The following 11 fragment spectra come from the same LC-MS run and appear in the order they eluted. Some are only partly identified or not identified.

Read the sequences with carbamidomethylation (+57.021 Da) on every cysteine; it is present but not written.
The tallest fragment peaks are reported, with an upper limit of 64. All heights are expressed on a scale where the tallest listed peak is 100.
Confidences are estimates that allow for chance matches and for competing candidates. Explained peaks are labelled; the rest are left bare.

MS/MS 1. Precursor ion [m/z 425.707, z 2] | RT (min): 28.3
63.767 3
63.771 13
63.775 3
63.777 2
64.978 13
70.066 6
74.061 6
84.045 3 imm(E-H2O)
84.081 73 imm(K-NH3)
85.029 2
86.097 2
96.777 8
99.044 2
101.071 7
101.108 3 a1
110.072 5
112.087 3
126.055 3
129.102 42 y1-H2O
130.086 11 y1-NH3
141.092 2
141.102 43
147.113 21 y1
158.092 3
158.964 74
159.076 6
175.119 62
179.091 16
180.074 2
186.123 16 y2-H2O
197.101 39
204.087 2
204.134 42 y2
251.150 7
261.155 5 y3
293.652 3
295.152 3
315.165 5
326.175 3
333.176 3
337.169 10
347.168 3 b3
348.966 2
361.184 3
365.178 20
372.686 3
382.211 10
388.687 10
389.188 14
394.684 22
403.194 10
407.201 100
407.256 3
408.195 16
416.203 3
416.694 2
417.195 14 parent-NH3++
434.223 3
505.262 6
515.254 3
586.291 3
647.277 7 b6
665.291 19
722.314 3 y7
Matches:
#1 KM[+15.9949]AENGGK	moderate

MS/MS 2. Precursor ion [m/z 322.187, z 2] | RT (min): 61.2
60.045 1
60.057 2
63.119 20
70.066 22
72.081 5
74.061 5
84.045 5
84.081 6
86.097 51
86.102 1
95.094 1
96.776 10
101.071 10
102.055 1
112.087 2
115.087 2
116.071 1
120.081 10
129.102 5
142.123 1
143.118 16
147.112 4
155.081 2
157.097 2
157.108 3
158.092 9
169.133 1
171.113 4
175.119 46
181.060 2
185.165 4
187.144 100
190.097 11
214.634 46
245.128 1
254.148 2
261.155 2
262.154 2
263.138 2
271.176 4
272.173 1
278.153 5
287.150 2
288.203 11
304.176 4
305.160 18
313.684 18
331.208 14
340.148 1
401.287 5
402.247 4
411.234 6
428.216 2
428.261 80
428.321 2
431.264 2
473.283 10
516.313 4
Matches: unknown

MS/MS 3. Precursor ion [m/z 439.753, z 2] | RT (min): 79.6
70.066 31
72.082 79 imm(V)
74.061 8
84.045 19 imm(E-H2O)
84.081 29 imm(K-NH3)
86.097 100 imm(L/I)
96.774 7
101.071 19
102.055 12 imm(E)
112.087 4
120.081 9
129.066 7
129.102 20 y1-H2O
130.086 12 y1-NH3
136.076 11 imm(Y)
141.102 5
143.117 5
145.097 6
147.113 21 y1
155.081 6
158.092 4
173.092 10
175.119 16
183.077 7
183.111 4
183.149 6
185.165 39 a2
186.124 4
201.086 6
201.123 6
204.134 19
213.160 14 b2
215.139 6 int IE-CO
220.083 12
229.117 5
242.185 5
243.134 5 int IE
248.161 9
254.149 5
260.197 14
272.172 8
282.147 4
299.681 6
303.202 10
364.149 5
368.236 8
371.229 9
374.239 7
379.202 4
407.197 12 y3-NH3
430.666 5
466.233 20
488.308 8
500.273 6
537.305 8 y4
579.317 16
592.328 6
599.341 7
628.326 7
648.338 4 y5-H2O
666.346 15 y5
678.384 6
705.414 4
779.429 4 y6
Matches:
#1 VIELNYK	moderate

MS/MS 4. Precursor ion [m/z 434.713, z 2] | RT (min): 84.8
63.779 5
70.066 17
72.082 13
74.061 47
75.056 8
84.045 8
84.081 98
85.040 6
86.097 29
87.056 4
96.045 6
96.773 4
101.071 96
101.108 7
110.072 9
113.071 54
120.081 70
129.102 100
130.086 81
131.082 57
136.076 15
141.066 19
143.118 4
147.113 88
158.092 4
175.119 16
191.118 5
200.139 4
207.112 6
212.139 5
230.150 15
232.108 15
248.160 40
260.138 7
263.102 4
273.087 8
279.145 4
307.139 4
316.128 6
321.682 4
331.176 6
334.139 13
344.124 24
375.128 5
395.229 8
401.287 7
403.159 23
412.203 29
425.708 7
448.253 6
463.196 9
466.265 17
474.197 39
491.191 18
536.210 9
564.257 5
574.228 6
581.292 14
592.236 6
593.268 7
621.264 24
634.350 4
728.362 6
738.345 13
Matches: no reliable match

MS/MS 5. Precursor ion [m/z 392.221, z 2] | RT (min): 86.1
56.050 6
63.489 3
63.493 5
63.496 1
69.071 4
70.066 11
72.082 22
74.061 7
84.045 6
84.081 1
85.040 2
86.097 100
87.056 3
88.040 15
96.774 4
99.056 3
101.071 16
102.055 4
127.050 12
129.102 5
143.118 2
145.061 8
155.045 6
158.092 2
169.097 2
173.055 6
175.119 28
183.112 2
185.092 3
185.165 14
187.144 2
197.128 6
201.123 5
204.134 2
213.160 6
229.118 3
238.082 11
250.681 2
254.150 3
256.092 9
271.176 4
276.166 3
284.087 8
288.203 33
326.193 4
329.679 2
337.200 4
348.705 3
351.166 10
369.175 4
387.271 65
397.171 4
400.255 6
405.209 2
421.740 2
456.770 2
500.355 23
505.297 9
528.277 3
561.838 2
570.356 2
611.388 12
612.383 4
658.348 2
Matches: no reliable match

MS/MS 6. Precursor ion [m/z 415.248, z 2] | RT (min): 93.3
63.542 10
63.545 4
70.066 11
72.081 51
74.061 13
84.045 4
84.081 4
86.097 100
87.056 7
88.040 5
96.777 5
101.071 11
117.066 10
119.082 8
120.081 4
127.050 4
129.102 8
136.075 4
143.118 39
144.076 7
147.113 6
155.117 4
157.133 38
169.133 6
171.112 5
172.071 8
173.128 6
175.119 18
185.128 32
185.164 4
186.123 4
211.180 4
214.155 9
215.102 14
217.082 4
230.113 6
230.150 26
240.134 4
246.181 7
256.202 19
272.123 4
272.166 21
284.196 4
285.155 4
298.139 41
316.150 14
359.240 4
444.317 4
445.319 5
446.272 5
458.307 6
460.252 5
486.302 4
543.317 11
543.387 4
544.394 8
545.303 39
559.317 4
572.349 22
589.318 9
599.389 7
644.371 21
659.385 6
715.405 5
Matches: unassigned

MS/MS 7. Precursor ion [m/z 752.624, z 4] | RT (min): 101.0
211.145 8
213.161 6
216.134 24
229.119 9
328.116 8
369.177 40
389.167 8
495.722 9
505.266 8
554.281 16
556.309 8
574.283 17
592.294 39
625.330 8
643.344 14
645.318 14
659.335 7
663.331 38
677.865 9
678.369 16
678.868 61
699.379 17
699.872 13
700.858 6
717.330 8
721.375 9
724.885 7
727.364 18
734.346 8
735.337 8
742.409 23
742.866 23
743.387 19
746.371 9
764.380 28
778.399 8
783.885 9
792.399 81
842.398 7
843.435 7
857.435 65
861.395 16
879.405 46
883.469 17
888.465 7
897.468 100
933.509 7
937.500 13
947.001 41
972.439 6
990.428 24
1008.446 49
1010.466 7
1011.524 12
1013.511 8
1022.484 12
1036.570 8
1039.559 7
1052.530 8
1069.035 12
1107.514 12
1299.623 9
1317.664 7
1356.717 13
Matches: unassigned

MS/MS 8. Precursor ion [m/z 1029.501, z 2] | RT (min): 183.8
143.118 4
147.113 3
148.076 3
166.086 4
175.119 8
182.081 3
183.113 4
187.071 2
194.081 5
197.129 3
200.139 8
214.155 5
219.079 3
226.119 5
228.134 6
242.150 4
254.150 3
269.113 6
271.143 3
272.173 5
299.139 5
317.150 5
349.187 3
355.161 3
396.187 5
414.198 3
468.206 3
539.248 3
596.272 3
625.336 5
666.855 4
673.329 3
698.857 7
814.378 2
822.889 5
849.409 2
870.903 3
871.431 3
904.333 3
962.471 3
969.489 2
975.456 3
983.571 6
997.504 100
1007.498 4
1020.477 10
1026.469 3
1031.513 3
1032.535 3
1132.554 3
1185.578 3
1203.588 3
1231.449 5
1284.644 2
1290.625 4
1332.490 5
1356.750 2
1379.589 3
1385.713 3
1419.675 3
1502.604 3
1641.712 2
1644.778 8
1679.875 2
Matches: no peptide assigned

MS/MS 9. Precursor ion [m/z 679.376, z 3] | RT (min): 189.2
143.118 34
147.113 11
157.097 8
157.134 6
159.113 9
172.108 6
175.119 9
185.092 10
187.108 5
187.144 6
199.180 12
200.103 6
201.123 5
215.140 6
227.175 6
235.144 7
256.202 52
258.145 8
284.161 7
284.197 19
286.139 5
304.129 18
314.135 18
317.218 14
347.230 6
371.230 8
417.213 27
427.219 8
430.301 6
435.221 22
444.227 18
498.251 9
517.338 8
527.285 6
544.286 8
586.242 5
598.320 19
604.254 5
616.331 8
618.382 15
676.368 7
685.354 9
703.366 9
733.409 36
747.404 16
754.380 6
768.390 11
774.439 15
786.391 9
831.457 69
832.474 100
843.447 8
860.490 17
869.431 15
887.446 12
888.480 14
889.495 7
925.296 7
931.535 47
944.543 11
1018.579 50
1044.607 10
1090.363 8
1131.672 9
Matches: unassigned

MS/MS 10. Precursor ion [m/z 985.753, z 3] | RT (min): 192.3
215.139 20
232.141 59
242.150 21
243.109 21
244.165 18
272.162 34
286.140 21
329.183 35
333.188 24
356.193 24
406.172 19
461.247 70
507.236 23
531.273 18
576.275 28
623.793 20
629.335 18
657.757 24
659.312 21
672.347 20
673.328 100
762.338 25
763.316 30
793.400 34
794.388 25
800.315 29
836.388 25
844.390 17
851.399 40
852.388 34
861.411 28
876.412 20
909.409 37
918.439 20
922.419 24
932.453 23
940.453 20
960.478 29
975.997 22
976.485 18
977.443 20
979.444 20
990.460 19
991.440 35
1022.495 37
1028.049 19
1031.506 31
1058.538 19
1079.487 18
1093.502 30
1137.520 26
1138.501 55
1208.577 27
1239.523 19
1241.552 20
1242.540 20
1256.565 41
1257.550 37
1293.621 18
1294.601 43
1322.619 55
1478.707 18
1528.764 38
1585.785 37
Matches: unknown

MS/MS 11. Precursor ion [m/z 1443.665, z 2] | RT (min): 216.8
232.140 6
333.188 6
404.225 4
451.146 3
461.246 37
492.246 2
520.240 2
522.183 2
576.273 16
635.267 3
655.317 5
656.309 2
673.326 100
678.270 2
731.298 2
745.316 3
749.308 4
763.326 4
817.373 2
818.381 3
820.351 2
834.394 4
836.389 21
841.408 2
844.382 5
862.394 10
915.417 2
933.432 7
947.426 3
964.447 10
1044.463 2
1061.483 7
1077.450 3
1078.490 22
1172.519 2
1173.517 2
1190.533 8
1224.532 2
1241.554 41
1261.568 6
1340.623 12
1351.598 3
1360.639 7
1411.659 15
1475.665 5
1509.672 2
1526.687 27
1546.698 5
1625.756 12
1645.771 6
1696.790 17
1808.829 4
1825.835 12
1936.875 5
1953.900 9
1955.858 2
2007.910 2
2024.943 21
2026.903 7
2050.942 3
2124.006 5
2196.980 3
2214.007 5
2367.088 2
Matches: no peptide assigned

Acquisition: The sample: organism: Synechococcus; treatment: cyanophage infection. The sample was digested using trypsin. MS2 spectra: HCD, acquired on Q Exactive.